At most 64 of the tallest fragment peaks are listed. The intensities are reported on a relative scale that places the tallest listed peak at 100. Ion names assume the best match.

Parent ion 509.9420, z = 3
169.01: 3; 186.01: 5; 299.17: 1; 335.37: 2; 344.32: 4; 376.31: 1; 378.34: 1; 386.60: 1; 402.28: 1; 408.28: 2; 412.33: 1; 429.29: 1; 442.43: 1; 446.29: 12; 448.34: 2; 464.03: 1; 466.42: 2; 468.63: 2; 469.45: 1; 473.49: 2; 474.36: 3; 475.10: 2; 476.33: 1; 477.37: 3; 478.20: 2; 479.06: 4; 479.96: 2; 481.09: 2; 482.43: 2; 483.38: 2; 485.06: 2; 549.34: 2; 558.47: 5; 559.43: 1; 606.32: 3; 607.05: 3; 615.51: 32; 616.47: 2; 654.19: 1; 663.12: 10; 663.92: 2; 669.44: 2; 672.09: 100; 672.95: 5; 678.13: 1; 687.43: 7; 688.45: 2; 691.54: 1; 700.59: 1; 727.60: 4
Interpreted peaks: 169.01 is b2-NH3 | 186.01 is b2 | 344.32 is y6²⁺ | 558.47 is y10²⁺ | 615.51 is y11²⁺ | 663.12 is y12-H2O²⁺ | 672.09 is y12²⁺ | 687.43 is y6 | 688.45 is y6+i
What it could be: {"GQLNDGQKPVDKTK": "99%"}
Formula: C64H110N20O23
Error: -0.7 ppm
Intensity explained: 66%
Taxon: Saccharomyces cerevisiae
Stretches of unproven order: G1-Q2, D5-K8, P9-K14

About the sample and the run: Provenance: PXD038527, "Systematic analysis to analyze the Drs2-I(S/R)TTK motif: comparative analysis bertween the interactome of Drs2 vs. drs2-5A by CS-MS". Sampled organism(s): Saccharomyces cerevisiae. Recorded for this sample: material: cells; treatment: DSSO crosslinking 2.5 mM; extract: GFP-Trap pull-down. The protease used was trypsin. The mass spectrometer used was LTQ Orbitrap Velos, with CID as the fragmentation method. Expect fragment mass errors of up to 0.5 m/z.